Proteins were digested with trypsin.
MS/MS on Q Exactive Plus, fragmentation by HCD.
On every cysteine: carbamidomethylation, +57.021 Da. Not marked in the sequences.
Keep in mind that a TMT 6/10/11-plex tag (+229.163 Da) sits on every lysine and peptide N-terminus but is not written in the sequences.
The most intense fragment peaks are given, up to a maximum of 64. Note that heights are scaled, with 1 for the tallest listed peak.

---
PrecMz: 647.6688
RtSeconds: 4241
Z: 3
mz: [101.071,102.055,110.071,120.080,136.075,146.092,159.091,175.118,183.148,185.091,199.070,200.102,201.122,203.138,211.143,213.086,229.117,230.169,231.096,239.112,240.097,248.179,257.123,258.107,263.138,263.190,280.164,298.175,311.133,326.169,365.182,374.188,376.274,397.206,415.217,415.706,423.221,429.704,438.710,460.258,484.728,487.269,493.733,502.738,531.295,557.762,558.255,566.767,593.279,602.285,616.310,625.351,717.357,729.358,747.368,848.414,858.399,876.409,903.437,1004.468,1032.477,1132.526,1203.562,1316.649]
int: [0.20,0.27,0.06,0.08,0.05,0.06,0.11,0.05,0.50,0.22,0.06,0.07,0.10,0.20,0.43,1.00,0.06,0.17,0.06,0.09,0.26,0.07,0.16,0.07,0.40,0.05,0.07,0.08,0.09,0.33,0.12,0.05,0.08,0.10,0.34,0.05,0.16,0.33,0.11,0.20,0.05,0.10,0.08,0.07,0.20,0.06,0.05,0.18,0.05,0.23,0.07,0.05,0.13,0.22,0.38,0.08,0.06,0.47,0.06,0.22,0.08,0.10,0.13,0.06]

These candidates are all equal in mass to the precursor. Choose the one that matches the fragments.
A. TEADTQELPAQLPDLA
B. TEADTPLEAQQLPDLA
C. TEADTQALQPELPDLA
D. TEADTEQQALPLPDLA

Chosen: D (TEADTEQQALPLPDLA).

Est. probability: 0.99
Interpreted peaks: {"y2": 203.138, "y4": 415.217, "y6": 625.351, "b2": 460.258, "b3": 531.295, "b5": 747.368, "b6": 876.409, "b7": 1004.468, "b8": 1132.526, "b9": 1203.562, "b10": 1316.649, "y4-H2O": 397.206, "b5-H2O": 729.358, "b6-H2O": 858.399, "a6": 848.414, "int(LPD)": 326.169, "int(PLPD)": 423.221, "imm(Q)": 101.071, "imm(E)": 102.055, "tag ion": 230.169}